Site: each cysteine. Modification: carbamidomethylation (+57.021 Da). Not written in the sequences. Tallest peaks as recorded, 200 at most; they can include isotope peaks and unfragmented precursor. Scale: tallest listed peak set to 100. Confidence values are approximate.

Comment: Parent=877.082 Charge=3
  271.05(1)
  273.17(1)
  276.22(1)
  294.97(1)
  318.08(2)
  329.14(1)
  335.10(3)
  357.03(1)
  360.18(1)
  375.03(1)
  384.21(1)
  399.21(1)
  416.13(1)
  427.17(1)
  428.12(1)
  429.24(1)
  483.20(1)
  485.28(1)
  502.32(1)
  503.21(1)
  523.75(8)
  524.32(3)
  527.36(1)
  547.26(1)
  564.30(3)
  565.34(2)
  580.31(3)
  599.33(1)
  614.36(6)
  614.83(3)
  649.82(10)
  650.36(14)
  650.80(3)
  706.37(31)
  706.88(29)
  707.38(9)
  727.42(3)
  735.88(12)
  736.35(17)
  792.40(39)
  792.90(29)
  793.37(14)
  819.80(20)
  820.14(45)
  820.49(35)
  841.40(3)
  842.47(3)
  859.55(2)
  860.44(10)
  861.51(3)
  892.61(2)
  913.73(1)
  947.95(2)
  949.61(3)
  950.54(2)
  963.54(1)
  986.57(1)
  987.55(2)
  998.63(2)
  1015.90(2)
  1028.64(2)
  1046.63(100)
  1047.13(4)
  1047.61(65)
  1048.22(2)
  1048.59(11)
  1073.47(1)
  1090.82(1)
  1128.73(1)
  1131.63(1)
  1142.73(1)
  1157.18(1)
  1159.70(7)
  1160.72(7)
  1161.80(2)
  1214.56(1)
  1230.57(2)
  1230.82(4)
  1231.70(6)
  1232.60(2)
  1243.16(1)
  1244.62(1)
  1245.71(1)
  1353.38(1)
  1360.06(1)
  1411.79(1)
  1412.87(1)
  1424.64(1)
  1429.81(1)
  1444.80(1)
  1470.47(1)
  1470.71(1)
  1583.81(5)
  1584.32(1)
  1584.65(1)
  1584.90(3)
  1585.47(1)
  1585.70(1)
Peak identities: y10 = 1159.70; y12 2+ = 706.37; y14 = 1583.81; y14 2+ = 792.40; b11 = 1046.63; b15 2+ = 735.88; b20 2+ = 1015.90; y10 13C = 1160.72
Top hit: AESSELEAGTAGNPRETDTLPEQAR [60%]
Precursor neutral mass: 2628.224 Da

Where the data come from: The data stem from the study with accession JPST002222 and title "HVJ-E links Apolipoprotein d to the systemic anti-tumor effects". Sampled organism(s): Mus musculus. Sample conditions: strain: B16F10; material: cells; genotype: Tet-inducible GFP-Apod. Digestion protease: trypsin. Recorded on LTQ Orbitrap Elite. Fragment masses are of low resolution, good to about 0.5 m/z.